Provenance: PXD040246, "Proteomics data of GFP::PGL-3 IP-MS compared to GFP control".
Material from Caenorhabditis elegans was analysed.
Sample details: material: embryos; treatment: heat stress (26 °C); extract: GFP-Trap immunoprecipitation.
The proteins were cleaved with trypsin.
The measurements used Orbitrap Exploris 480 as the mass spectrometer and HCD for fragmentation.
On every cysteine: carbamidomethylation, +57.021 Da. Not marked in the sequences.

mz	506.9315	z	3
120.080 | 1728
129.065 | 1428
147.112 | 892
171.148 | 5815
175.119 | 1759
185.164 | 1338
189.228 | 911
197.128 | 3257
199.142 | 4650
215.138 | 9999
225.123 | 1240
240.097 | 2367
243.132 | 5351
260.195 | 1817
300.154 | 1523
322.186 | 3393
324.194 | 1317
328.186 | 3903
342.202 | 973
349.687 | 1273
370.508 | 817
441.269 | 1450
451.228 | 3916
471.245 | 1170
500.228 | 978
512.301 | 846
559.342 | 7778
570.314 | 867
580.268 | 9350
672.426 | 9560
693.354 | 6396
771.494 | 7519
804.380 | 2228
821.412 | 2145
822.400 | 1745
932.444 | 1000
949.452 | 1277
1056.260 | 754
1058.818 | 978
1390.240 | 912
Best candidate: VVELEQQLEEFR
Conf.: high
Could also be: -
Chemical formula: C67H107N17O23
Calculated monoisotopic mass: 1517.7726 Da
Precursor error: +0.1 ppm
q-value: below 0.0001
Source protein: HoloCentric chromosome binding Protein (hcp-1, O76447)
Position in protein: 500-511
Taxon: Caenorhabditis elegans
Precursor neutral mass: 1517.773 Da
Annotated peaks:
120.080 | 1728 immonium F
129.065 | 1428 ?
147.112 | 892 ?
171.148 | 5815 a2
175.119 | 1759 y1
185.164 | 1338 ?
189.228 | 911 ?
197.128 | 3257 ?
199.142 | 4650 b2
215.138 | 9999 EL-CO internal
225.123 | 1240 EL-H2O internal
240.097 | 2367 ?
243.132 | 5351 EL internal
260.195 | 1817 ?
300.154 | 1523 ?
322.186 | 3393 y2
324.194 | 1317 ?
328.186 | 3903 b3
342.202 | 973 VEL internal
349.687 | 1273 ?
370.508 | 817 ?
441.269 | 1450 b4
451.228 | 3916 y3
471.245 | 1170 VELE internal
500.228 | 978 ?
512.301 | 846 ?
559.342 | 7778 ?
570.314 | 867 b5
580.268 | 9350 y4
672.426 | 9560 ?
693.354 | 6396 y5
771.494 | 7519 ?
804.380 | 2228 y6-NH3
821.412 | 2145 y6
822.400 | 1745 ?
932.444 | 1000 y7-NH3
949.452 | 1277 ?
1056.260 | 754 ?
1058.818 | 978 ?
1390.240 | 912 ?